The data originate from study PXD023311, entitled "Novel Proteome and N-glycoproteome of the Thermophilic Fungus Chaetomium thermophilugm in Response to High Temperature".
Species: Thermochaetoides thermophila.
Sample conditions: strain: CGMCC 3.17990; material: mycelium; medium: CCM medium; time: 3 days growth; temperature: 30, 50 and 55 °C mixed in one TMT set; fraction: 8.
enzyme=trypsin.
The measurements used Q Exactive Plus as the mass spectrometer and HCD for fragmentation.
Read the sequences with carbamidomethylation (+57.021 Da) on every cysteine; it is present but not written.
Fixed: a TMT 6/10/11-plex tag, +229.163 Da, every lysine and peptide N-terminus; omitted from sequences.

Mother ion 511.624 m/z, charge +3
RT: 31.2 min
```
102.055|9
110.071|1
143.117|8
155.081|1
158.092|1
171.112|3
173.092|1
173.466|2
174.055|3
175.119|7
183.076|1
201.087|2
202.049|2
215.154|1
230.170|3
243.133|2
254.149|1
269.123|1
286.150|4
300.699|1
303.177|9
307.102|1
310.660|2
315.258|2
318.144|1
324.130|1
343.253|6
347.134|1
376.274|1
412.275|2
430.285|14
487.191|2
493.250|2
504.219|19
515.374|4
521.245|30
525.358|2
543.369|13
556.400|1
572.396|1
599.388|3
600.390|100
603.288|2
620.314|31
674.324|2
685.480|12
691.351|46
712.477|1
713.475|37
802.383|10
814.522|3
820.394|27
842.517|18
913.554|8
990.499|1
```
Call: LSLGLEAVW[+31.9898]QR
Posterior probability: 90%
PTMs: dioxidation on W9
Calculated monoisotopic mass: 1531.8561 Da
Backbone bonds with an ion: 10 of 10
Taxon: Chaetomium thermophilum
Fragment assignments:
175.119 y1
303.177 y2
521.245 y3
620.314 y4
310.660 y4(2+)
691.351 y5
820.394 y6
990.499 y8
343.253 b1
430.285 b2
543.369 b3
600.390 b4
713.475 b5
842.517 b6
913.554 b7
158.092 y1-NH3
286.150 y2-NH3
504.219 y3-NH3
603.288 y4-NH3
674.324 y5-NH3
802.383 y6-H2O
412.275 b2-H2O
525.358 b3-H2O
315.258 a1
515.374 a3
572.396 a4
685.480 a5
814.522 a6
143.117 LG-CO internal
171.112 LG internal
173.092 EA-CO internal
183.076 EA-H2O internal
201.087 EA internal
243.133 LE internal
318.144 VW[+31.9898] internal
347.134 W[+31.9898]Q internal
102.055 imm(E)
230.170 intact tag